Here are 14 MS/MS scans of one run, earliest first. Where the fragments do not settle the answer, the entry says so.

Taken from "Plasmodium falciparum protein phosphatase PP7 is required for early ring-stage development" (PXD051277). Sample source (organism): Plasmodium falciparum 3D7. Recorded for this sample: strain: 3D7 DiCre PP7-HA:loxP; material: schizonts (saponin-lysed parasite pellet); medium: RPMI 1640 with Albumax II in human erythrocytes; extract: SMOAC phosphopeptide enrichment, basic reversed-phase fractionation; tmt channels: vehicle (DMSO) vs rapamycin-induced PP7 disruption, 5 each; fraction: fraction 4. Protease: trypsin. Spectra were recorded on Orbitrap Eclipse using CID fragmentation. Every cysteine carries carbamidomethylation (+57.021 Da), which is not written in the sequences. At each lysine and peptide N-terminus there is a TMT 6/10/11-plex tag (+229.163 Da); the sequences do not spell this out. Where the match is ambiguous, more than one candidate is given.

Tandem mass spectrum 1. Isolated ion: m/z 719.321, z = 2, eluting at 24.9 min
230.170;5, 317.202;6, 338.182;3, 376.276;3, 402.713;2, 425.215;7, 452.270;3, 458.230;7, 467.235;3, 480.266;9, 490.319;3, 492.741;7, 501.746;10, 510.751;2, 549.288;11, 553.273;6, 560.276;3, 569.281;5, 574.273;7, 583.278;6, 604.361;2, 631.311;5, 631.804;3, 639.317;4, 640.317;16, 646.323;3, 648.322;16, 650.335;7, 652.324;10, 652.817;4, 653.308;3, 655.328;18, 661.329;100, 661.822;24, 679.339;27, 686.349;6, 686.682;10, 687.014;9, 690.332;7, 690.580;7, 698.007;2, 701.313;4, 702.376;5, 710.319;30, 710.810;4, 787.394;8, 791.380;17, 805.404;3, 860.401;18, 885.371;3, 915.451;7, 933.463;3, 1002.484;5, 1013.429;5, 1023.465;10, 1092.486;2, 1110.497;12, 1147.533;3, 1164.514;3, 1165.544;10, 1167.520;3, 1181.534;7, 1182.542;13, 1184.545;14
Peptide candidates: {"SYS[Phospho]THQSYR": "98%"}
Formula: C56[13C]4H90N16[15N]O22P
Bonds covered: 7 of 8
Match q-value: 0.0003
Protein's organism: Plasmodium falciparum
Explained peaks:
- 710.32: precursor-H2O++
- 860.40: y7-H3PO4
- 791.38: y6
- 549.29: b3-H3PO4
- 1023.47: y8-H3PO4
- 1165.54: b8-H3PO4
- 501.75: b7-H3PO4++
- 480.27: b2
- 787.39: b5-H3PO4
- 650.34: b4-H3PO4
- 458.23: b6-H3PO4++
- 915.45: b6-H3PO4
- 690.33: y5
- 425.22: y3
- 553.27: y4
- 317.20: b1
- 583.28: b8-H3PO4++
- 1002.48: b7-H3PO4
- 230.17: intact tag
- 1013.43: b6
- 710.81: precursor-NH3++
- 452.27: a2
- 338.18: y2
- 885.37: b5

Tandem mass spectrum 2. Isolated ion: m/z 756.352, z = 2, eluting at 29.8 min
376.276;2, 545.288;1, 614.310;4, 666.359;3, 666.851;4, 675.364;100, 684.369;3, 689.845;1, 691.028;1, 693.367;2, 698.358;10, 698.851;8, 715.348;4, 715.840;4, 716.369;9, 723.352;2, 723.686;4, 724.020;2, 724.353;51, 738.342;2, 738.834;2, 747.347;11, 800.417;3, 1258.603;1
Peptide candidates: {"SNNS[Phospho]NYM[Oxidation]K": "85%", "anything else": "15%"}
Formula: C54[13C]8H101N14[15N]2O23PS
Bonds covered: 3 of 7
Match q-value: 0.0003
Protein's organism: Plasmodium falciparum
Explained peaks:
- 724.35: precursor-CH4SO++
- 747.35: precursor-H2O++
- 614.31: b4-H3PO4
- 800.42: y4
- 376.28: y1
- 545.29: b3

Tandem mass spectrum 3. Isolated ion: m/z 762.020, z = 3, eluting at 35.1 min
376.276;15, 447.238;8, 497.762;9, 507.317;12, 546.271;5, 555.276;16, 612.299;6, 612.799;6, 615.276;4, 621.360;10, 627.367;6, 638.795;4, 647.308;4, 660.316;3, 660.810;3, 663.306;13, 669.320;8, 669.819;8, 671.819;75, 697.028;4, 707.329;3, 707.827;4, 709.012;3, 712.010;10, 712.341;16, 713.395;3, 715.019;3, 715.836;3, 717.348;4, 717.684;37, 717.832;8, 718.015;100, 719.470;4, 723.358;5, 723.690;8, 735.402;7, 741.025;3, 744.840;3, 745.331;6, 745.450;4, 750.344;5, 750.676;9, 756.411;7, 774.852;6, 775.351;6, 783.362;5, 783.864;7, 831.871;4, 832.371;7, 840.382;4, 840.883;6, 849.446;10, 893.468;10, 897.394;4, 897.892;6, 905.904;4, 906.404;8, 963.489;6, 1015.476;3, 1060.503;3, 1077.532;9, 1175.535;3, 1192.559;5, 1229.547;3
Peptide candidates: {"TNIS[Phospho]EHTDNNNNNMK": "50%", "T[Phospho]NISEHTDNNNNNMK": "45%"}
Protein's organism: Plasmodium falciparum
Explained peaks for the leading candidate:
- 555.28: b8-H3PO4++
- 376.28: y1
- 507.32: y2
- 893.47: b6-H3PO4
- 621.36: y3
- 849.45: y5
- 497.76: b7-H3PO4++
- 1077.53: y7
- 906.40: b14-H3PO4++ isotope
- 669.82: b10-H3PO4++ isotope
- 669.32: b10-H3PO4++
- 447.24: b6-H3PO4++
- 756.41: b5-H3PO4
- 735.40: y4
- 783.86: b12-H3PO4++ isotope
- 612.80: b9-H3PO4++ isotope
- 963.49: y6
- 840.88: b13-H3PO4++ isotope
- 627.37: b4-H3PO4
- 612.30: b9-H3PO4++
- 783.36: b12-H3PO4++
- 1192.56: y8
- 905.90: b14-H3PO4++
- 840.38: b13-H3PO4++
- 647.31: y9++
- 638.80: y9-NH3++
- 1060.50: y7-NH3
- 715.84: y10++
- 1175.54: y8-NH3
- 707.33: b4-H2O

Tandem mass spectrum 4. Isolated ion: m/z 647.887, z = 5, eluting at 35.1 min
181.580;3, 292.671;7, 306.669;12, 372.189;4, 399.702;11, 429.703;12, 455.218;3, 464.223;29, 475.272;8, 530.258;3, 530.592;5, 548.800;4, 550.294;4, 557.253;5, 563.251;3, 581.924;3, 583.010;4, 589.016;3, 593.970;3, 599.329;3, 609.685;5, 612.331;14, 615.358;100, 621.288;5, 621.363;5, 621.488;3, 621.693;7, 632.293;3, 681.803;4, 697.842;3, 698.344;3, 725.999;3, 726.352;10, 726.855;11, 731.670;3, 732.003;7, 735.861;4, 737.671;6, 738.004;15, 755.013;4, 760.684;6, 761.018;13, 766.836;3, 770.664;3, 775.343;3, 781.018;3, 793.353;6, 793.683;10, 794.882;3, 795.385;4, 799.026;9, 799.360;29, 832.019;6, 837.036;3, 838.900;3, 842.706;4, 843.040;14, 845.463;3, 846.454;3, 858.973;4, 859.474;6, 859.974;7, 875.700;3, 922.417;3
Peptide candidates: {"GTSHMDSSSNQTSHGVIS[Phospho]ADEGRGEHSR": "85%", "anything else": "15%"}
Formula: C121[13C]4H201N43[15N]O53PS
Bonds covered: 9 of 27
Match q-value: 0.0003
Protein's organism: Plasmodium falciparum
Explained peaks:
- 464.22: y8++
- 612.33: b4
- 429.70: b6++
- 306.67: b4++
- 726.86: y14-H3PO4++ isotope
- 399.70: y7++
- 726.35: y14-H3PO4++
- 475.27: b3
- 557.25: y10++
- 795.39: y15-H3PO4++ isotope
- 372.19: b5++
- 775.34: b13++
- 581.92: b15+++
- 698.34: y13-H3PO4++ isotope
- 766.84: b13-NH3++
- 794.88: y15-H3PO4++
- 455.22: y8-H2O++
- 697.84: y13-H3PO4++

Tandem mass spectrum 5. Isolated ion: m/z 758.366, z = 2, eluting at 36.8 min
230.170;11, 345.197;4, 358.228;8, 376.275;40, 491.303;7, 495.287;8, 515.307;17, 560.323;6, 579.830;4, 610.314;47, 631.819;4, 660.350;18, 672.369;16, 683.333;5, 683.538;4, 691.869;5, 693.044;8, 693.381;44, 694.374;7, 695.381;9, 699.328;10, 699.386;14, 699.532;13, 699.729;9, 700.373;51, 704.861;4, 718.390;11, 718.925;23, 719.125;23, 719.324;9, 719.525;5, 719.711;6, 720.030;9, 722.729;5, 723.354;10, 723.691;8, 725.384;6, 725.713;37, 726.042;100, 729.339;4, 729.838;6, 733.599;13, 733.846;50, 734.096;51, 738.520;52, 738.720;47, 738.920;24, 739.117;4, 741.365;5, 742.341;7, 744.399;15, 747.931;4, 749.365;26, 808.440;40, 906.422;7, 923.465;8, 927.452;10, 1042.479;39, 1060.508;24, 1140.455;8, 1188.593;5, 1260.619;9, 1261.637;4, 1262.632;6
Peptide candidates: {"QHDTFS[Phospho]DK": "70%", "QHDT[Phospho]FSDK": "30%"}
Protein's organism: Plasmodium falciparum
Explained peaks for the leading candidate:
- 610.31: b3
- 376.28: y1
- 808.44: y5-H3PO4
- 1042.48: b7-H3PO4
- 749.37: precursor-H2O++
- 230.17: intact tag
- 927.45: b6-H3PO4
- 923.47: y6-H3PO4
- 358.23: b1
- 495.29: b2
- 1140.46: b7
- 906.42: y5
- 491.30: y2
- 560.32: y3-H3PO4

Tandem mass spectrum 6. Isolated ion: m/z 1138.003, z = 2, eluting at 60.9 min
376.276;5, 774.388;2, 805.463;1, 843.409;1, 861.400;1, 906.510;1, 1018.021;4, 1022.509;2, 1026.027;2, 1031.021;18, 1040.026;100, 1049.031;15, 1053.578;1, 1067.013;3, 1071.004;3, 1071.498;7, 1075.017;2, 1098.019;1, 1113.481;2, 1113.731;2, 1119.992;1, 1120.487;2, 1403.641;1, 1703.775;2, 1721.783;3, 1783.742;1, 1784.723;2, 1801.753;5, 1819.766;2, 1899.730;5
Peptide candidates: {"NCNRS[Phospho]NS[Phospho]FTSNIDK": "90%"}
Formula: C81[13C]8H147N25[15N]2O36P2S
Bonds covered: 5 of 13
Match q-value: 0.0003
Protein's organism: Plasmodium falciparum
Explained peaks:
- 1899.73: b13
- 1801.75: b13-H3PO4
- 376.28: y1
- 774.39: b4
- 805.46: y5
- 1053.58: y7
- 906.51: y6
- 843.41: b5-H3PO4
- 1403.64: y10-H3PO4

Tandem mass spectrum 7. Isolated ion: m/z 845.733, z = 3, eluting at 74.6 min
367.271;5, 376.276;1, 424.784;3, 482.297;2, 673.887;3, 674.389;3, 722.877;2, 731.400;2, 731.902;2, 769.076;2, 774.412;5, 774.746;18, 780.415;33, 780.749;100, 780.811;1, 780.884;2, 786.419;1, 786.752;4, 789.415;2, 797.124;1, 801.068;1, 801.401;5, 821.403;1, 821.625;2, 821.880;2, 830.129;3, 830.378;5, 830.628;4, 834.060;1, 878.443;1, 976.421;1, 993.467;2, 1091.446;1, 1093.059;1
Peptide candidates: {"LS[Phospho]TYSDDTNVS[Phospho]DDKK": "40%", "LSTYS[Phospho]DDTNVS[Phospho]DDKK": "20%", "LST[Phospho]YSDDTNVS[Phospho]DDKK": "10%", "LS[Phospho]TYSDDT[Phospho]NVSDDKK": "10%", "anything else": "20%"}
Explained peaks for the leading candidate:
- 367.27: y2++
- 674.39: y8-H3PO4++ isotope
- 424.78: y3++
- 673.89: y8-H3PO4++
- 722.88: y8++
- 731.90: y9-H3PO4++ isotope
- 731.40: y9-H3PO4++
- 482.30: y4++
- 993.47: b7-H3PO4
- 1091.45: b7
- 976.42: b6
- 878.44: b6-H3PO4
- 376.28: y1

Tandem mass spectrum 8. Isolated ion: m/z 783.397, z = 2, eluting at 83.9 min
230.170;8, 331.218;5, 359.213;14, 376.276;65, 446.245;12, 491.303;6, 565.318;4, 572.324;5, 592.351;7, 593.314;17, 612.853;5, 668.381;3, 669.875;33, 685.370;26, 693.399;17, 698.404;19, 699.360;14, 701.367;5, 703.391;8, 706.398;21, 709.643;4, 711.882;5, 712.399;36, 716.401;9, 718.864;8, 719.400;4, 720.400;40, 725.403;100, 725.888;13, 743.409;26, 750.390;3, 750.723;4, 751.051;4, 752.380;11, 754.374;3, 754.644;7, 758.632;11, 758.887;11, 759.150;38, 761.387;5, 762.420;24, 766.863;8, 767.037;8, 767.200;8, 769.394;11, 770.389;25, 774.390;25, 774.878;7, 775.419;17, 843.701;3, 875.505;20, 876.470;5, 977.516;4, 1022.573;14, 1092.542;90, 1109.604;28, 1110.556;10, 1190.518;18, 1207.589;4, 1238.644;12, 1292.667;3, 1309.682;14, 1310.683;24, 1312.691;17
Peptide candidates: {"ESFLS[Phospho]TTDK": "99%"}
Formula: C60[13C]8H111N12[15N]2O25P
Bonds covered: 8 of 8
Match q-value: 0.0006
Protein's organism: Plasmodium falciparum
Explained peaks:
- 1092.54: b8-H3PO4
- 376.28: y1
- 1109.60: y8-H3PO4
- 774.39: precursor-H2O++
- 762.42: y5-H3PO4
- 706.40: b4
- 875.51: y6-H3PO4
- 1190.52: b8
- 593.31: b3
- 775.42: b5-H3PO4
- 693.40: y4
- 359.21: b1
- 1022.57: y7-H3PO4
- 446.25: b2
- 230.17: intact tag
- 774.88: precursor-NH3++
- 592.35: y3
- 491.30: y2
- 331.22: a1
- 876.47: b6-H3PO4
- 565.32: a3
- 1207.59: y8
- 977.52: b7-H3PO4

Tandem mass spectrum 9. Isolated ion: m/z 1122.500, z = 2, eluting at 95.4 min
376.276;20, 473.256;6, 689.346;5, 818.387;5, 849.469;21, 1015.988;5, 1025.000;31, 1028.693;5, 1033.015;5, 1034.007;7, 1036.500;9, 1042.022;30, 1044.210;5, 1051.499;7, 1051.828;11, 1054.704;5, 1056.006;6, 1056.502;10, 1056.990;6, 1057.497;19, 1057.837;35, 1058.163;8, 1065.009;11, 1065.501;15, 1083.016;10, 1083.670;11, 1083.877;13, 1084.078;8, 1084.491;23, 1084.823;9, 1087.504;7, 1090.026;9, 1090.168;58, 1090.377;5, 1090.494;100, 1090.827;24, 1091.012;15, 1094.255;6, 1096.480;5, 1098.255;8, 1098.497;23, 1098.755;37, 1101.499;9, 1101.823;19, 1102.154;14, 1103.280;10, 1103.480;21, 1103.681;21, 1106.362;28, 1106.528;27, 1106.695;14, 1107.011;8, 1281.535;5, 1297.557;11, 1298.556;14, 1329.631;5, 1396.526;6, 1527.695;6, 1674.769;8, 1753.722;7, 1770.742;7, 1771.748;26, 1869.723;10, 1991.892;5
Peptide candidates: {"NEFS[Phospho]ENSYDMNIDK": "75%", "NEFSENS[Phospho]YDMNIDK": "15%"}
Protein's organism: Plasmodium falciparum
Explained peaks for the leading candidate:
- 1771.75: y12
- 849.47: y5
- 376.28: y1
- 1298.56: b9-H3PO4 isotope
- 1297.56: b9-H3PO4
- 1770.74: b13-H3PO4
- 473.26: b2
- 818.39: b5-H3PO4
- 689.35: b4-H3PO4

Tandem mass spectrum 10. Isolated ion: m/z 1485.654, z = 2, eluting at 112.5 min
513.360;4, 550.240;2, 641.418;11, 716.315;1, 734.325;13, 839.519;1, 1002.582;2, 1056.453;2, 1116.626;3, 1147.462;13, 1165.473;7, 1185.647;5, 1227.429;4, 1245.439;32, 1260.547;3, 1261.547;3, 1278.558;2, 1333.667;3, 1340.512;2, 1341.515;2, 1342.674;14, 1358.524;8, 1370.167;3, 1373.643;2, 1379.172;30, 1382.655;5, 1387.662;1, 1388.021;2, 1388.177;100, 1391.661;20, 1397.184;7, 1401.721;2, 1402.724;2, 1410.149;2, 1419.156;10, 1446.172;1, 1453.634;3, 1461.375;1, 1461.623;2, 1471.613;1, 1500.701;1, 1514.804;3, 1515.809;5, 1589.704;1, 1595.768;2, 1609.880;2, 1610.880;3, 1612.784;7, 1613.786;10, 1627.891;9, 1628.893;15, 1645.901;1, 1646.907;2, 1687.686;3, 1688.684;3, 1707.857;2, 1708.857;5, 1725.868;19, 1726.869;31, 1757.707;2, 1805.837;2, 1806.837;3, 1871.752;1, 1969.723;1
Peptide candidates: {"AIVQPTYNS[Phospho]SEILPSCS[Phospho]PSGCASR": "80%", "anything else": "20%"}
Explained peaks:
- 1245.44: y11
- 1726.87: b13 isotope
- 1725.87: b13
- 1628.89: b13-H3PO4 isotope
- 1147.46: y11-H3PO4
- 734.33: y7
- 641.42: b4
- 1613.79: b12 isotope
- 1627.89: b13-H3PO4
- 1358.52: y12
- 1612.78: b12
- 1185.65: b9-H3PO4
- 1515.81: b12-H3PO4 isotope
- 1708.86: b13-H2O isotope
- 1227.43: y11-H2O
- 513.36: b3
- 1261.55: y12-H3PO4 isotope
- 1514.80: b12-H3PO4
- 1688.68: y15 isotope
- 1116.63: b8
- 1260.55: y12-H3PO4
- 1687.69: y15
- 1707.86: b13-H2O
- 1002.58: b7
- 1402.72: b11-H3PO4 isotope
- 1373.64: y13-H3PO4
- 1401.72: b11-H3PO4
- 1341.52: y12-H2O isotope
- 550.24: y5
- 1340.51: y12-H2O
- 1595.77: b12-NH3
- 839.52: b6
- 1589.70: y15-H3PO4
- 1471.61: y13
- 716.32: y7-H2O

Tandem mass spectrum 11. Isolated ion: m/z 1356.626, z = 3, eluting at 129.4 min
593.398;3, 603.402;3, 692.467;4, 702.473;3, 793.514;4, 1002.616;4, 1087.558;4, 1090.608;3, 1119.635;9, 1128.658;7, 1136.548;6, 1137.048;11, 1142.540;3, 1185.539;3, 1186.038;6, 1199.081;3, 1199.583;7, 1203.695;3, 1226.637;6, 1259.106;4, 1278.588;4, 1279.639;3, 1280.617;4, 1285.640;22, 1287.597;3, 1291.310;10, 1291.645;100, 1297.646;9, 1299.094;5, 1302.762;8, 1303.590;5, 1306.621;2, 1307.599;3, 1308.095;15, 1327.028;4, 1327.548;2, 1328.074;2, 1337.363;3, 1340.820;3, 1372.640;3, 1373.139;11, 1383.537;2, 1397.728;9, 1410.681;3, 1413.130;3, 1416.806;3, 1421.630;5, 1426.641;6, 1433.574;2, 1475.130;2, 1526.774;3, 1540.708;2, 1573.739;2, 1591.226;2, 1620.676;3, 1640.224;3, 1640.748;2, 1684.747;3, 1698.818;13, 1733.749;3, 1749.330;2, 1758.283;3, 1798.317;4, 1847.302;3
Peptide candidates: {"IIHVTPNDYDEGDGYVEHIYS[Phospho]DGS[Phospho]NSVVNIK": "80%", "IIHVTPNDYDEGDGYVEHIYS[Phospho]DGSNS[Phospho]VVNIK": "10%"}
Protein's organism: Plasmodium falciparum
Explained peaks for the leading candidate:
- 1698.82: b13
- 1137.05: y18-H3PO4++ isotope
- 1397.73: b10
- 1119.64: b8
- 1199.58: b19++ isotope
- 1128.66: y9-H3PO4
- 1226.64: y9
- 1136.55: y18-H3PO4++
- 1186.04: y18++ isotope
- 1421.63: b22++
- 1280.62: b20++
- 793.51: b5
- 1002.62: y7
- 692.47: b4
- 1142.54: b18++
- 603.40: y3
- 1199.08: b19++
- 1185.54: y18++
- 1410.68: y11-H3PO4
- 1526.77: b11
- 1372.64: b22-H3PO4++
- 593.40: b3
- 702.47: y4
- 1573.74: y12-H3PO4
- 1475.13: y23++

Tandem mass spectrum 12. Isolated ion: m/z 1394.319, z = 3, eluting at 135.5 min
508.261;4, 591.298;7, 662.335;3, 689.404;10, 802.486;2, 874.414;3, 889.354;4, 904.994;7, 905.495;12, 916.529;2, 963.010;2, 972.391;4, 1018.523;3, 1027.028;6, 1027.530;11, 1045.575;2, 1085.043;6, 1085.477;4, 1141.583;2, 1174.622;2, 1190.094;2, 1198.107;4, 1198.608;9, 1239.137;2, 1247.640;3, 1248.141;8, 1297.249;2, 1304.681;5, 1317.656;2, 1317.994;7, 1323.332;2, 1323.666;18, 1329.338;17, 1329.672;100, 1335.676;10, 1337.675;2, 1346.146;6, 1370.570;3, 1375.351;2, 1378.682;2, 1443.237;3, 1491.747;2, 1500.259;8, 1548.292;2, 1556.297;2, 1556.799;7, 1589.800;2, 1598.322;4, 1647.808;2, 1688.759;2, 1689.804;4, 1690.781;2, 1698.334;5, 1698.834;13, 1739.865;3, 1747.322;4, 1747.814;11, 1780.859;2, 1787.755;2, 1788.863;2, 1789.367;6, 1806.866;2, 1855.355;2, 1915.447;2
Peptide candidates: {"YDT[Phospho]AET[Phospho]LNNYIVNIDEDNKYEENLPSEK": "98%"}
Formula: C168[13C]12H279N38[15N]3O68P2
Bonds covered: 13 of 27
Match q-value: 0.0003
Protein's organism: Plasmodium falciparum
Explained peaks:
- 905.50: y11++ isotope
- 1027.53: y13++ isotope
- 689.40: y4
- 1198.61: y16++ isotope
- 1248.14: y17++ isotope
- 591.30: b3-H3PO4
- 904.99: y11++
- 1027.03: y13++
- 972.39: b6-H3PO4
- 508.26: b2
- 1085.48: b7-H3PO4
- 889.35: b5
- 1198.11: y16++
- 1018.52: y13-NH3++
- 1247.64: y17++
- 662.34: b4-H3PO4
- 1337.68: y9
- 916.53: y6
- 802.49: y5
- 1045.58: y7
- 1174.62: y8
- 1556.30: y22++
- 1239.14: y17-NH3++

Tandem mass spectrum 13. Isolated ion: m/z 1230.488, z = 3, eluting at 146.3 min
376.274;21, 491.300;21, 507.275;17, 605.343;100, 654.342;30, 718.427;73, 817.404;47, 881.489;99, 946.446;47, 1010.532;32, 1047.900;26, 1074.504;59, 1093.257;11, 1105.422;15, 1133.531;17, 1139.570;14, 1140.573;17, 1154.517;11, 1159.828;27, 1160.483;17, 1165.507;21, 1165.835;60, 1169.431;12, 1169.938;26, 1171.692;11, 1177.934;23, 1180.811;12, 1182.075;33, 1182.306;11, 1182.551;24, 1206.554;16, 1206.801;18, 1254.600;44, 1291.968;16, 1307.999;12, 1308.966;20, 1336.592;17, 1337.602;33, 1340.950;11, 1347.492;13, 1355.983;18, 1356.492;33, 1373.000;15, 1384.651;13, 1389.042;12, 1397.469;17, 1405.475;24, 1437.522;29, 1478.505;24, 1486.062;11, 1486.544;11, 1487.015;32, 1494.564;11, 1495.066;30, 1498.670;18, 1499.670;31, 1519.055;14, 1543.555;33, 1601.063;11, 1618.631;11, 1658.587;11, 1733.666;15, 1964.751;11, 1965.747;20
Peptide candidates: {"NYFYEQFDS[Phospho]DNS[Phospho]YEDEDEEYINDK": "90%"}
Formula: C150[13C]8H217N31[15N]2O65P2
Bonds covered: 16 of 23
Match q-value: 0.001
Protein's organism: Plasmodium falciparum
Explained peaks:
- 605.34: y3
- 881.49: y5
- 718.43: y4
- 1074.50: b6
- 946.45: b5
- 817.40: b4
- 1254.60: y8
- 1010.53: y6
- 1499.67: y10 isotope
- 654.34: b3
- 491.30: y2
- 376.27: y1
- 1965.75: b13-H3PO4 isotope
- 1498.67: y10
- 1336.59: b8
- 1140.57: y7 isotope
- 507.28: b2
- 1139.57: y7
- 1618.63: b10
- 1964.75: b13-H3PO4

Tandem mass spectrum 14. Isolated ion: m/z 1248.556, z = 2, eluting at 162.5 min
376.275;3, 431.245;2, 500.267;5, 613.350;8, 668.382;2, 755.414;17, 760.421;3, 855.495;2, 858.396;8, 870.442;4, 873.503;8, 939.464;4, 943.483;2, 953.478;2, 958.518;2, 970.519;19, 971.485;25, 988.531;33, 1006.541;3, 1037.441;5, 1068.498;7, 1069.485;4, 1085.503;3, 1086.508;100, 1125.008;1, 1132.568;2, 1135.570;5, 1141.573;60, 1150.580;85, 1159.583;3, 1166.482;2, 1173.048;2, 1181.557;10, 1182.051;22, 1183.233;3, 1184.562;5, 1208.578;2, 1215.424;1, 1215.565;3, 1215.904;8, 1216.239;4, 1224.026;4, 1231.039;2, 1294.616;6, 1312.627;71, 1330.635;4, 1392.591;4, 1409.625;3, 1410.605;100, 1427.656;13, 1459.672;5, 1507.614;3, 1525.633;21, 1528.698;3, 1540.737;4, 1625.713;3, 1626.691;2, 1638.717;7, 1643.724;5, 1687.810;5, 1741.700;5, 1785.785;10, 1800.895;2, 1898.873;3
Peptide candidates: {"NSS[Phospho]LFIDPFES[Phospho]DSYEK": "95%"}
Formula: C100[13C]8H162N20[15N]2O41P2
Bonds covered: 12 of 15
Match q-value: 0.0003
Explained peaks:
- 1086.51: b7
- 1410.61: y9
- 1312.63: b9-H2O
- 988.53: b7-H3PO4
- 971.49: b6
- 1525.63: y10
- 755.41: y4
- 1427.66: y10-H3PO4
- 1785.79: y12
- 858.40: b5
- 613.35: b4-H3PO4
- 873.50: b6-H3PO4
- 1068.50: b7-H2O
- 1638.72: y11
- 1741.70: b12
- 1459.67: b10
- 1037.44: y6
- 1643.72: b12-H3PO4
- 1687.81: y12-H3PO4
- 500.27: b3-H3PO4
- 870.44: y5
- 1330.64: b9
- 1392.59: y9-H2O
- 1540.74: y11-H3PO4
- 1069.49: b7-NH3
- 939.46: y6-H3PO4
- 376.28: y1
- 1528.70: b11-H3PO4
- 1215.57: y8-H3PO4
- 1507.61: y10-H2O
- 760.42: b5-H3PO4
- 1898.87: y13
- 943.48: a6
- 1800.90: y13-H3PO4
- 953.48: b6-H2O
- 1166.48: y7
- 431.25: b2
- 668.38: y3